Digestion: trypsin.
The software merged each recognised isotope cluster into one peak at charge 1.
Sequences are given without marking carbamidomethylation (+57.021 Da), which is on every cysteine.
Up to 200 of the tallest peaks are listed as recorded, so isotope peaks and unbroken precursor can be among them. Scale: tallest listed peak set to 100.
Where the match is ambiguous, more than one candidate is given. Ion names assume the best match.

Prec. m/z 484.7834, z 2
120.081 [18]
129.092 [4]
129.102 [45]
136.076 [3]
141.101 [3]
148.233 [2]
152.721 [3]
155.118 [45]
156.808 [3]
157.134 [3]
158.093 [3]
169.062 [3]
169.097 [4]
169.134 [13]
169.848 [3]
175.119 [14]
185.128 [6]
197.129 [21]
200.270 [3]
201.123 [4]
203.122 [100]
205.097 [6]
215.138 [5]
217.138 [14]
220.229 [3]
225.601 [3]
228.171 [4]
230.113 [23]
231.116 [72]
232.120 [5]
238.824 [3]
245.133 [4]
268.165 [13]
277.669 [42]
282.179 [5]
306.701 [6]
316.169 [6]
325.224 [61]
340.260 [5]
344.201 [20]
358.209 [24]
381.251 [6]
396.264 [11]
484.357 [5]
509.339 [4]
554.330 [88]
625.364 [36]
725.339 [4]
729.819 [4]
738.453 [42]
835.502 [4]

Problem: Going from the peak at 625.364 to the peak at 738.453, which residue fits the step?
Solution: Taking the difference yields 113.089, in agreement with leucine or isoleucine (L/I), residue mass 113.084.

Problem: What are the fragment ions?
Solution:
y2	230.113
y3	358.209
y5	554.330
y5++	277.669
y6	625.364
y7	738.453
b2	231.116
b3	344.201
a2	203.122
internal AP-CO	141.101
internal LA-CO	157.134
internal AP	169.097
internal PV-CO	169.134
internal LA	185.128
internal PV	197.129
internal ML-CO	217.138
internal VK	228.171
internal ML	245.133
internal APV	268.165
internal LAP	282.179
internal MLA	316.169
internal PVK	325.224
internal LAPV	381.251
internal APVK	396.264
b2 isotope	232.120

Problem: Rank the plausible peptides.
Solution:
#1 VMLAPVKPN | 98%

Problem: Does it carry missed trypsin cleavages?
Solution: No missed cleavages.

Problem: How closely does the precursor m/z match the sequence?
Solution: The m/z should be 484.7835 in theory, so the error is -0.2 ppm.